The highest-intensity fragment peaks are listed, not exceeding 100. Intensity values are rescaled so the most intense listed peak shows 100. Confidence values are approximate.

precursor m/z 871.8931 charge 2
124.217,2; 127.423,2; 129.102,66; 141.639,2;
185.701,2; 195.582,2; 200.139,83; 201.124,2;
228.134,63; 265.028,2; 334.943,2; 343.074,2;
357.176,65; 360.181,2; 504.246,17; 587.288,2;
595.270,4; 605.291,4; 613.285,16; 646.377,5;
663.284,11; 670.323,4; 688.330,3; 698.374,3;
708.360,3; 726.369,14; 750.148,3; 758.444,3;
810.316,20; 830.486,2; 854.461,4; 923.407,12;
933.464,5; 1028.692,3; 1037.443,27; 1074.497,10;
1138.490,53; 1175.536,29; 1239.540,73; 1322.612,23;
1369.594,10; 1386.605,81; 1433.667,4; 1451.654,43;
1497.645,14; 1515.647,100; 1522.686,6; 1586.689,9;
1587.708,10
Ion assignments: y5 at 663.284 | y6 +M(ox) at 810.316 | y7 +L at 923.407 | y8 +N at 1037.443 | y9 +T at 1138.490 | y10 +T at 1239.540 | y11 +F at 1386.605 | y12 +E at 1515.647 | y13 +A at 1586.689 | b2 +(cam)-VA at 228.134 | b3 +E at 357.176 | b4 +F at 504.246 | b5 +T at 605.291 | b8 +TNL at 933.464 | y9-CH4SO at 1074.497 | y10-CH4SO at 1175.536 | y11-CH4SO at 1322.612 | y12-CH4SO at 1451.654 | y12-H2O at 1497.645 | y13-CH4SO at 1522.686 | b6-H2O at 688.330 | a1 at 129.102 | a2 at 200.139
Match: (cam)-VAEFTTNLM(ox)EEEEK, 0.75
Measured neutral mass: 1741.772 Da

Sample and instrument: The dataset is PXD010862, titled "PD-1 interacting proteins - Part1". Sample organism: Mus musculus. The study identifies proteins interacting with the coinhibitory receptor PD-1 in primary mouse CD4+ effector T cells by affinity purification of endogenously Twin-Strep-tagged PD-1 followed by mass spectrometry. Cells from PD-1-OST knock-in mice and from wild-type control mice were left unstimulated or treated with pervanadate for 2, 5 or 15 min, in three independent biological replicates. Sample conditions: material: CD4+ effector T cells; extract: Strep-Tactin affinity purification of PD-1 complexes. Protease: trypsin. Spectrometer: Orbitrap Fusion Lumos. The peak lists were processed by MaxQuant, which moves fragments of known charge to their 1+ m/z.